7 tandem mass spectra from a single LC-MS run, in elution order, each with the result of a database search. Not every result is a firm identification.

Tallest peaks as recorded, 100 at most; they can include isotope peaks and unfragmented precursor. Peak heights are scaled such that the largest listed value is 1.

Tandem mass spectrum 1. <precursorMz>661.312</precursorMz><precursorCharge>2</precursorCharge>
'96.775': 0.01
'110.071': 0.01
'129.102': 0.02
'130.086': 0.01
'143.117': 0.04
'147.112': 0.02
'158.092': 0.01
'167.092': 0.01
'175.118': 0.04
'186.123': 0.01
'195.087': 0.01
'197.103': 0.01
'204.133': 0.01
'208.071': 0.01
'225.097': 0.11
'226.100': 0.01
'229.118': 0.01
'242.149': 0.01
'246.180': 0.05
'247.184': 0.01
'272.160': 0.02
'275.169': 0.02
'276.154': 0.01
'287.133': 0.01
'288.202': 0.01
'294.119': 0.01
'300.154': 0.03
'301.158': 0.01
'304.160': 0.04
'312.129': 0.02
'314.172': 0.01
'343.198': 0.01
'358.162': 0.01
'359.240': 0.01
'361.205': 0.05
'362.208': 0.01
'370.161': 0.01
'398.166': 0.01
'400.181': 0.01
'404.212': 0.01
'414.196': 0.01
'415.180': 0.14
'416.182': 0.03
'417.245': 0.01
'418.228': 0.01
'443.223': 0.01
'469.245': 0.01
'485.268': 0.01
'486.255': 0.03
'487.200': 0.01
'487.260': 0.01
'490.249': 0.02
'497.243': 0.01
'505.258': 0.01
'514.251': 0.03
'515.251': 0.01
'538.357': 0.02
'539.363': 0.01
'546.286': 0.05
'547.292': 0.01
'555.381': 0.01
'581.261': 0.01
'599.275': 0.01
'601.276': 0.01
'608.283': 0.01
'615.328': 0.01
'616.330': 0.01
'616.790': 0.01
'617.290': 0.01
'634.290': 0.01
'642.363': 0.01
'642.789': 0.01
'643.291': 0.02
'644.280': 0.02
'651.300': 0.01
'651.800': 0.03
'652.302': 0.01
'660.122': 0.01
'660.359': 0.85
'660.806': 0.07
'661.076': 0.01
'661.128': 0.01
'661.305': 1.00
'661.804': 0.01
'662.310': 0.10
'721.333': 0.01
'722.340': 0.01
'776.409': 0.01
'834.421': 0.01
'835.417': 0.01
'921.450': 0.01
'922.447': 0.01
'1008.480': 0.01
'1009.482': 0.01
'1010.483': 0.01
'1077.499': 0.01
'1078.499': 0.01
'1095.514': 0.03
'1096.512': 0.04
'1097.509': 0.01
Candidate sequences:
1. SHSSSISETEAGK via the M+2 peak (99%)
Share of listed intensity explained: 15%
Backbone bonds with an ion: 11 of 12
Precursor neutral mass: 1320.609 Da (M+2 peak)
Annotated peaks: imm. H at 110.071, y1-H2O at 129.102, y1-NH3 at 130.086, y1 at 147.112, y2-H2O at 186.123, a2 at 197.103, y2 at 204.133, b2 at 225.097, b2 isotope at 226.100, y3 at 275.169, b3-H2O at 294.119, b3 at 312.129, y4 at 404.212, y5 at 505.258, b6-H2O at 581.261, b6 at 599.275, y12(2+) at 616.790, y12(2+) isotope at 617.290, p-H2O(2+) at 651.300, p-H2O(2+) isotope at 651.800, p-H2O(2+) 2nd isotope at 652.302, y7 at 721.333, y7 isotope at 722.340, y8 at 834.421, y8 isotope at 835.417, y9 at 921.450, y9 isotope at 922.447, y10 at 1008.480, y10 isotope at 1009.482, y10 2nd isotope at 1010.483, y11-H2O at 1077.499, y11-H2O isotope at 1078.499, y11 at 1095.514, y11 isotope at 1096.512, y11 2nd isotope at 1097.509

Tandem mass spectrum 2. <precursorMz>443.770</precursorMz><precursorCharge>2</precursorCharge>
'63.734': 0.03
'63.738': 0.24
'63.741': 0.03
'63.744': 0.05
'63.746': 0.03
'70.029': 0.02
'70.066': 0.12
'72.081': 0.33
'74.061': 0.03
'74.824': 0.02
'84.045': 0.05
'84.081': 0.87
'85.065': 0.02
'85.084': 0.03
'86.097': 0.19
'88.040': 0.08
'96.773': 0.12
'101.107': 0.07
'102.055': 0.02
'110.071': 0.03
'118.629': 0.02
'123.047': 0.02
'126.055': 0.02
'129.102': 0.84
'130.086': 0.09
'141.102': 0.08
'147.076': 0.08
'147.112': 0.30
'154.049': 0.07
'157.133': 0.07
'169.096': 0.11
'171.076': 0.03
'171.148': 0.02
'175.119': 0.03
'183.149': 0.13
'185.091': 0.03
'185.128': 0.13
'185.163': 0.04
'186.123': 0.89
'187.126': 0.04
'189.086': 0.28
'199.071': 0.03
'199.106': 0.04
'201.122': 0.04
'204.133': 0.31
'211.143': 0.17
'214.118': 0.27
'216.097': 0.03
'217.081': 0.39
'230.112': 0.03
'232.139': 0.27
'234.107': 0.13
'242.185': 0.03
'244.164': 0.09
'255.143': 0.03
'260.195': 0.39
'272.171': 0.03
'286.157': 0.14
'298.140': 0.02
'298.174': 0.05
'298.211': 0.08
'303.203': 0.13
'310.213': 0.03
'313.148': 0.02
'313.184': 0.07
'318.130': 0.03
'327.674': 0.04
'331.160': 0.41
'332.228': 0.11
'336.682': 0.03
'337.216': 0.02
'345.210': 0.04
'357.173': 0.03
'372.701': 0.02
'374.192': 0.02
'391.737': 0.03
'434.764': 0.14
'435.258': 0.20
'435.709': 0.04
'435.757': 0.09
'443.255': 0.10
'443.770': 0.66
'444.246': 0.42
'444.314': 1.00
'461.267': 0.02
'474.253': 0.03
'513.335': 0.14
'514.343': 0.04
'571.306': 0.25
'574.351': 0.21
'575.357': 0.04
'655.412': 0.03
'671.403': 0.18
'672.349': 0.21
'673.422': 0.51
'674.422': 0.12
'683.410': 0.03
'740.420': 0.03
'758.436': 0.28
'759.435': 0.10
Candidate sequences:
1. NVVLEK(+57.02)K (40%)
2. other (60%)
Precursor neutral mass: 885.525 Da
Annotated peaks: imm. V at 72.081, imm. E-H2O at 84.045, imm. K-NH3 at 84.081, imm. K-NH3 isotope at 85.084, imm. L/I at 86.097, imm. K at 101.107, imm. E at 102.055, y1-H2O at 129.102, y1-NH3 at 130.086, y1 at 147.112, a2 at 186.123, a2 isotope at 187.126, b2 at 214.118, b3 at 313.184, y2 at 332.228, y5(2+) at 337.216, p-H2O(2+) at 434.764, p-NH3(2+) at 435.258, p-NH3(2+) isotope at 435.757, p(2+) at 443.770, y3 at 461.267, y4 at 574.351, y4 isotope at 575.357, y5-H2O at 655.412, y5 at 673.422, y5 isotope at 674.422, b6 at 740.420

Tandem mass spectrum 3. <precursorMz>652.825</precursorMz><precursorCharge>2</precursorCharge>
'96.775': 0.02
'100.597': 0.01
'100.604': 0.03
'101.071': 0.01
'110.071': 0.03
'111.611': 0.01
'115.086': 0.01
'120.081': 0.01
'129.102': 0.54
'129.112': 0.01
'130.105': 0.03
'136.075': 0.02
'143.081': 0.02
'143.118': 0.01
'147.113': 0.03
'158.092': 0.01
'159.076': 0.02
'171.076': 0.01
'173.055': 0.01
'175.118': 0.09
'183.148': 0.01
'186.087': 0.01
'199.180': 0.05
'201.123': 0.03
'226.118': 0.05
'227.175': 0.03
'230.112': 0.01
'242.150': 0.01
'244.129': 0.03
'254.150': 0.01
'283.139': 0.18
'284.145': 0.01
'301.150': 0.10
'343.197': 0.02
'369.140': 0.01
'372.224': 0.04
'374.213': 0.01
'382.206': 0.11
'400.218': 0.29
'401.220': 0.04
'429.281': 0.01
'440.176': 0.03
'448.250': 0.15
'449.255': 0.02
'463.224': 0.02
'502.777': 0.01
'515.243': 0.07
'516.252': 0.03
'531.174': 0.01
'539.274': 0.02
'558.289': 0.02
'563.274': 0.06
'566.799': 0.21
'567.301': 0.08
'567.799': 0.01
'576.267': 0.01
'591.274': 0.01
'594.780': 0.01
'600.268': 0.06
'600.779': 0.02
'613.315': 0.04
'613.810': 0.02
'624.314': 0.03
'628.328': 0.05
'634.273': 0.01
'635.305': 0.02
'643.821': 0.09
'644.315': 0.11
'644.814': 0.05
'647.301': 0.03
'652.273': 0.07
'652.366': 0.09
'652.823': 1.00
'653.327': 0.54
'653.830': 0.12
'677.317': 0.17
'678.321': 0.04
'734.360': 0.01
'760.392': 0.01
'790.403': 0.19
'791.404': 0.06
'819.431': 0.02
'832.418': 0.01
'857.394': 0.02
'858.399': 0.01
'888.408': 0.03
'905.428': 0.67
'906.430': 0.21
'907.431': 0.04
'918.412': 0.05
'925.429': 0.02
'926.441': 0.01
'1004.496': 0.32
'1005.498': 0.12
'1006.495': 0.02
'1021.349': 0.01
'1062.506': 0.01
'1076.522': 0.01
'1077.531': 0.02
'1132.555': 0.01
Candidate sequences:
1. GDKVDLNN(+0.98)SSVR (99%)
Share of listed intensity explained: 76%
Backbone bonds with an ion: 9 of 11
Precursor neutral mass: 1303.635 Da
Annotated peaks: imm. R at 129.112, y1-NH3 at 158.092, b2 at 173.055, y1 at 175.118, int(DK) at 244.129, b3-H2O at 283.139, b3-H2O isotope at 284.145, b3 at 301.150, int(DKV) at 343.197, a4 at 372.224, b4-H2O at 382.206, b4 at 400.218, b4 isotope at 401.220, y4 at 448.250, y4 isotope at 449.255, b5 at 515.243, y10-NH3(2+) at 558.289, y5 at 563.274, y10(2+) at 566.799, y10(2+) isotope at 567.301, y10(2+) 2nd isotope at 567.799, y11(2+) at 624.314, b6 at 628.328, p-H2O(2+) at 643.821, p-NH3(2+) at 644.315, p-NH3(2+) isotope at 644.814, p(2+) at 652.823, p(2+) isotope at 653.327, p(2+) 2nd isotope at 653.830, y6 at 677.317, y6 isotope at 678.321, y7 at 790.403, y7 isotope at 791.404, b8 at 857.394, b8 isotope at 858.399, y8-NH3 at 888.408, y8 at 905.428, y8 isotope at 906.430, y8 2nd isotope at 907.431, y9 at 1004.496, y9 isotope at 1005.498, y9 2nd isotope at 1006.495

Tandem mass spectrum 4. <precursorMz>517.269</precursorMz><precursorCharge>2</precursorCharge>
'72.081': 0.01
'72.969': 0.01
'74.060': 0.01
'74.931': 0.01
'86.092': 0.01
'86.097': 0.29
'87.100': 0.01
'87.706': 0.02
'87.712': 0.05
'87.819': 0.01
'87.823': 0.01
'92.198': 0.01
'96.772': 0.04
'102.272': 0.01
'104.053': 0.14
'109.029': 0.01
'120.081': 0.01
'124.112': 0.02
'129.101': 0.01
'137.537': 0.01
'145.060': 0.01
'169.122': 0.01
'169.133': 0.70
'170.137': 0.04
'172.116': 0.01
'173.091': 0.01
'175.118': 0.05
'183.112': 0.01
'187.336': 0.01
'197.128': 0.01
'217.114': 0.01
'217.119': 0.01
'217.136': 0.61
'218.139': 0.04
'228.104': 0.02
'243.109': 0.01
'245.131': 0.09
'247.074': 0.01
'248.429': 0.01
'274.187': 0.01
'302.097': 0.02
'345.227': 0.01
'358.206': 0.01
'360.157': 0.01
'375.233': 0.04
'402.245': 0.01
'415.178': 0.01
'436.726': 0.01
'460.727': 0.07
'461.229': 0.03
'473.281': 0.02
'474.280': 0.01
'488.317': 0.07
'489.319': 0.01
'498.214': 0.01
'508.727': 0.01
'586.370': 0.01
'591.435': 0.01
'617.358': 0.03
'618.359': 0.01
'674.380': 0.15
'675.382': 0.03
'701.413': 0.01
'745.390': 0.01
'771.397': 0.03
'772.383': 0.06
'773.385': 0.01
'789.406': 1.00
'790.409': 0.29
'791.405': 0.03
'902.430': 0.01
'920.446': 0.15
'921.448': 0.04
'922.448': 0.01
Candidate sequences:
1. LMN(+0.98)GEITVR (99%)
Share of listed intensity explained: 76%
Backbone bonds with an ion: 8 of 8
Precursor neutral mass: 1032.523 Da
Annotated peaks: imm. V at 72.081, imm. T at 74.060, imm. L/I at 86.097, imm. L/I isotope at 87.100, imm. M at 104.053, y1 at 175.118, a2 at 217.136, a2 isotope at 218.139, b2 at 245.131, int(MN(+0.98)) at 247.074, y2 at 274.187, int(N(+0.98)GE) at 302.097, y3-NH3 at 358.206, b3 at 360.157, y3 at 375.233, int(N(+0.98)GEI) at 415.178, y8(2+) at 460.727, y8(2+) isotope at 461.229, y4 at 488.317, y4 isotope at 489.319, y5 at 617.358, y5 isotope at 618.359, y6 at 674.380, y6 isotope at 675.382, y7-H2O at 771.397, y7-NH3 at 772.383, y7-NH3 isotope at 773.385, y7 at 789.406, y7 isotope at 790.409, y7 2nd isotope at 791.405, y8-H2O at 902.430, y8 at 920.446, y8 isotope at 921.448, y8 2nd isotope at 922.448

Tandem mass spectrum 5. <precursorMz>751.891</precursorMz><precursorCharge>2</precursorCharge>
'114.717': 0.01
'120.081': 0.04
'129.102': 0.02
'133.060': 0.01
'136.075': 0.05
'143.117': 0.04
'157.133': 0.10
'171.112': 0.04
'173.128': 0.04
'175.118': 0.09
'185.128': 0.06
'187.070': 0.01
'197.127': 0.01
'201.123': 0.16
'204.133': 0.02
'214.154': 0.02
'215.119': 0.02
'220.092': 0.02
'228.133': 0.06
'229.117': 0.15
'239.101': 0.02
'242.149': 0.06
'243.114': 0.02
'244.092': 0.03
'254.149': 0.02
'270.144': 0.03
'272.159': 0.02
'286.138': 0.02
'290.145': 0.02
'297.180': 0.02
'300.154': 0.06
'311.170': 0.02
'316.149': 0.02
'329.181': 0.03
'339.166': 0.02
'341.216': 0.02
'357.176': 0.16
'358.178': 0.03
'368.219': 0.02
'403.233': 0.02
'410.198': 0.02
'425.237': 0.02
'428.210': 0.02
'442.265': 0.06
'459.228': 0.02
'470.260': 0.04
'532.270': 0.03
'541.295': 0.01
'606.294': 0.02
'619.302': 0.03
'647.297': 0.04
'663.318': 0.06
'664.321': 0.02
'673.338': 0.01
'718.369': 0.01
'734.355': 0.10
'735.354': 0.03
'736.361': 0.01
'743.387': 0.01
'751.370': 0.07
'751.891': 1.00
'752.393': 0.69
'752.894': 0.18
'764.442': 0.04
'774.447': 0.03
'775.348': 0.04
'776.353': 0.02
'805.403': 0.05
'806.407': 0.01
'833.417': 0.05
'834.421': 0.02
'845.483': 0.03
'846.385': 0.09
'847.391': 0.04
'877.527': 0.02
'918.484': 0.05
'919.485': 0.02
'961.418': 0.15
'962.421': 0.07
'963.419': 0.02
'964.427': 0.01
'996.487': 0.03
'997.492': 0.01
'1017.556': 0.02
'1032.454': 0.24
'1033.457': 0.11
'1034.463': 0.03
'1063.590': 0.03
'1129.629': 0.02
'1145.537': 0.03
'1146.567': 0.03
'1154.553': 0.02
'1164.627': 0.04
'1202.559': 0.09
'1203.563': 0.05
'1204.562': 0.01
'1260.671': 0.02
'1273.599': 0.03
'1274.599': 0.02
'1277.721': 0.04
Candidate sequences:
1. ADGLEVLSVAD(+57.02)ASAK (25%)
2. ADGLEVLSVADASAK(+57.02) (20%)
3. other (55%)
Too few site-determining ions to place the modification firmly.
Precursor neutral mass: 1501.767 Da
Annotated peaks, assuming the first: y1-H2O at 129.102, b2 at 187.070, y2-NH3 at 201.123, b3 at 244.092, a4 at 329.181, b4-H2O at 339.166, b4 at 357.176, b4 isotope at 358.178, y6 at 619.302, y7 at 718.369, y8 at 805.403, y8 isotope at 806.407, y9 at 918.484, y9 isotope at 919.485, y10 at 1017.556

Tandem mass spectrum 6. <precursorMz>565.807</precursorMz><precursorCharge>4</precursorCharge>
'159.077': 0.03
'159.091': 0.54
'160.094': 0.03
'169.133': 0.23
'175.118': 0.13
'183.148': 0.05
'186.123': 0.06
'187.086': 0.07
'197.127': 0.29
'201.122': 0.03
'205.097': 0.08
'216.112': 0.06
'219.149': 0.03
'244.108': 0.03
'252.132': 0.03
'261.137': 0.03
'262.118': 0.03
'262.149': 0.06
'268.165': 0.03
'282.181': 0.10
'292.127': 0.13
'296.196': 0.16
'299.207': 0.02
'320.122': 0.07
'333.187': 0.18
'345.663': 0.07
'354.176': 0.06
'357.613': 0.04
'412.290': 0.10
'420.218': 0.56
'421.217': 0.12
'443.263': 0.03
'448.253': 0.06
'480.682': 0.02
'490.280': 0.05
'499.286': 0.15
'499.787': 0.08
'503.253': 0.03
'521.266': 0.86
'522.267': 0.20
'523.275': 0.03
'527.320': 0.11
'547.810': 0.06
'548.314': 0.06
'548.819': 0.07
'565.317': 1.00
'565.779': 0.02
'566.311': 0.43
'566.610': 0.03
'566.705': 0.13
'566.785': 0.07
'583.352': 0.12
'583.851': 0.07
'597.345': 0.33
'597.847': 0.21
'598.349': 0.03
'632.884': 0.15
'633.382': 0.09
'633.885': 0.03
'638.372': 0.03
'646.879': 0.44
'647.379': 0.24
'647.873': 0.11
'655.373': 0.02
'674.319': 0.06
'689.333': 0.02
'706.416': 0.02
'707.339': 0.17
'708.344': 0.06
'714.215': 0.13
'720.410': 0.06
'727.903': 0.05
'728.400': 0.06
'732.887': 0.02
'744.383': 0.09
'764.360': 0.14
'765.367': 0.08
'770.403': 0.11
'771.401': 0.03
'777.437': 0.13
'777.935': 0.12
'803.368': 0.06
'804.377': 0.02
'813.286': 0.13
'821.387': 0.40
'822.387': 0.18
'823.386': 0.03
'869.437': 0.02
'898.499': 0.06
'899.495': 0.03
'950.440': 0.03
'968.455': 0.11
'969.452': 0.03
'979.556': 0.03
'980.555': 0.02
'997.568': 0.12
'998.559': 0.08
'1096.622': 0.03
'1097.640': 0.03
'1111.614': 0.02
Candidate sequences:
1. K(+57.02)LIDQDKVPVVFGGWTSASR (55%)
2. (+57.02)-KLIDQDKVPVVFGGWTSASR (35%)
Too few site-determining ions to place the modification firmly.
Precursor neutral mass: 2259.199 Da
Annotated peaks, assuming the first: int(SA) at 159.077, imm. W at 159.091, imm. W isotope at 160.094, int(VP-CO) at 169.133, y1 at 175.118, int(VP) at 197.127, int(FG) at 205.097, int(GW-CO) at 216.112, int(GW) at 244.108, y5-H2O(2+) at 252.132, y5(2+) at 261.137, int(FGG) at 262.118, y2 at 262.149, b2-NH3 at 282.181, int(VPV) at 296.196, b2 at 299.207, y3 at 333.187, y6-NH3(2+) at 345.663, y6(2+) at 354.176, b3 at 412.290, y4 at 420.218, y4 isotope at 421.217, int(PVVF) at 443.263, b8-H2O(2+) at 490.280, b8(2+) at 499.286, b8(2+) isotope at 499.787, y5-H2O at 503.253, y5 at 521.266, y5 isotope at 522.267, y5 2nd isotope at 523.275, b4 at 527.320, b9(2+) at 547.810, b9(2+) isotope at 548.314, b9(2+) 2nd isotope at 548.819, b10(2+) at 597.345, b10(2+) isotope at 597.847, b10(2+) 2nd isotope at 598.349, b11-NH3(2+) at 638.372, b11(2+) at 646.879, b11(2+) isotope at 647.379, b5 at 655.373, y6-H2O at 689.333, y6 at 707.339, y6 isotope at 708.344, b12(2+) at 720.410, y7 at 764.360, y7 isotope at 765.367, b6 at 770.403, b6 isotope at 771.401, b14(2+) at 777.437, b14(2+) isotope at 777.935, y8-H2O at 803.368, y8-H2O isotope at 804.377, y8 at 821.387, y8 isotope at 822.387, y8 2nd isotope at 823.386, b7 at 898.499, b7 isotope at 899.495, y9-H2O at 950.440, y9 at 968.455, y9 isotope at 969.452, b8-H2O at 979.556, b8-H2O isotope at 980.555, b8 at 997.568

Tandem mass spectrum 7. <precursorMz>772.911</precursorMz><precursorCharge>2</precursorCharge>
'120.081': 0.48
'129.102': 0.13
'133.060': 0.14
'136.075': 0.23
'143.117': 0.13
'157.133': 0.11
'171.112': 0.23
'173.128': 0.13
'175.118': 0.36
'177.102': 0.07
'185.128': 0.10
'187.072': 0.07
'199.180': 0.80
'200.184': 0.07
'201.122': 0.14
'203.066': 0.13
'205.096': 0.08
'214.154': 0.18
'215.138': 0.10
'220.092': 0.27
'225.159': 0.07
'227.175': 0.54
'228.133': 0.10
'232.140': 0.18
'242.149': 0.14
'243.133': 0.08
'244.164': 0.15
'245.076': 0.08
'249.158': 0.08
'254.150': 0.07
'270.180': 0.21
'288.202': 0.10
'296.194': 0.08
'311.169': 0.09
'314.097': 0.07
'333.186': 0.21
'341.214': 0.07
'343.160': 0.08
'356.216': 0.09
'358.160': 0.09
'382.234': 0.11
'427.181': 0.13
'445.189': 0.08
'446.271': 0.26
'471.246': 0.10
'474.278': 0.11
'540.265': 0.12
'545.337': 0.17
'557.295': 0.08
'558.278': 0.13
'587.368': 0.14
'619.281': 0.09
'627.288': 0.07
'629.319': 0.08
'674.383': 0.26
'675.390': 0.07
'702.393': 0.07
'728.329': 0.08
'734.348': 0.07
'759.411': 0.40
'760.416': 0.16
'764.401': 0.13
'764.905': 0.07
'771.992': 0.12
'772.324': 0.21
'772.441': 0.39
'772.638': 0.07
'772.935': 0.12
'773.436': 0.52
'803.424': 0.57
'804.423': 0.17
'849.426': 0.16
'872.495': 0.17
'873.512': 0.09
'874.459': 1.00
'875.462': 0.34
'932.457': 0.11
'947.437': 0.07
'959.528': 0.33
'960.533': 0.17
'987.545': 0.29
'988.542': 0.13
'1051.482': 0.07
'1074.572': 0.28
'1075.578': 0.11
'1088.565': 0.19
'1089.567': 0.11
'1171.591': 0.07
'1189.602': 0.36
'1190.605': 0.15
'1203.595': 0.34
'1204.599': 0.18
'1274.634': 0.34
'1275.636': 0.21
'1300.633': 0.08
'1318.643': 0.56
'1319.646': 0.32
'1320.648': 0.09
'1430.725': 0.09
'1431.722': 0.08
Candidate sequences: no peptide assigned
Precursor neutral mass: 1543.807 Da

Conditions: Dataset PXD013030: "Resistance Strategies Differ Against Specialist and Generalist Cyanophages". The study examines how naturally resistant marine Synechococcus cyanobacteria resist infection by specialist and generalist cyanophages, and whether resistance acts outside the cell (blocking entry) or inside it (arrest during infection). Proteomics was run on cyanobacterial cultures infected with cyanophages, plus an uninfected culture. Experimental condition: organism: Synechococcus; treatment: cyanophage infection. Digestion was done with trypsin. The measurements used Q Exactive as the mass spectrometer and HCD for fragmentation.